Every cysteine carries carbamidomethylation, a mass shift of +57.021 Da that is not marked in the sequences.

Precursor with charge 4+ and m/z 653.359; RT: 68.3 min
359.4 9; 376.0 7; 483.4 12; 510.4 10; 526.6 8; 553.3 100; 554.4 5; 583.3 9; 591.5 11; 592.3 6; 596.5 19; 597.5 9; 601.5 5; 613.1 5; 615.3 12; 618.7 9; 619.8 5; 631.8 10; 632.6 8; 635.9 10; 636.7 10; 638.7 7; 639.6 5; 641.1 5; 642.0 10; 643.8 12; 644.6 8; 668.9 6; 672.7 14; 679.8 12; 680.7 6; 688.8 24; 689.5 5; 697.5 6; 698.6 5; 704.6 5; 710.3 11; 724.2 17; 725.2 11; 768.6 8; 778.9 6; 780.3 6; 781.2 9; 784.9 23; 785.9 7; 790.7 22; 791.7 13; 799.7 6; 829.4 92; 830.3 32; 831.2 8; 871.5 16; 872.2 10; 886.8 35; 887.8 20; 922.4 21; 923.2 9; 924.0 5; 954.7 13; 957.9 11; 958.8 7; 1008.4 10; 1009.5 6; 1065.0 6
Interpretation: LQQIITAADPLAIQADVHWTHIR (0.99)
PTMs: none
Theoretical neutral mass: 2609.4078 Da
Bonds covered: 9 of 22
Explained peaks:
* 688.8 = y11 2+
* 724.2 = y12 2+
* 829.4 = y14 2+
* 553.3 = y14 3+
* 886.8 = y15 2+
* 922.4 = y16 2+
* 615.3 = y16 3+
* 957.9 = y17 2+
* 1008.4 = y18 2+
* 672.7 = y18 3+
* 1065.0 = y19 2+
* 710.3 = y19 3+
* 790.7 = y21 3+
* 483.4 = b4
* 596.5 = b5
* 697.5 = b6
* 768.6 = b7
* 954.7 = b9
* 583.3 = b11 2+
* 618.7 = b12 2+
* 597.5 = b5 isotope

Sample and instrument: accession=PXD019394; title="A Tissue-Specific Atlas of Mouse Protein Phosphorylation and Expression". Derived from Mus musculus. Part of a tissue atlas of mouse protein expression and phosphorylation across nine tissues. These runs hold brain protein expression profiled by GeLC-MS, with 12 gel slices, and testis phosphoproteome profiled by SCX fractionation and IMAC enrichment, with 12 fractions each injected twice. Experimental condition: run type: fraction series; material: brain; extract: whole proteome, in-gel tryptic digest; fraction: 2. Digested with trypsin. Measured on LTQ Orbitrap (CID). Expect fragment mass errors of up to 0.5 m/z.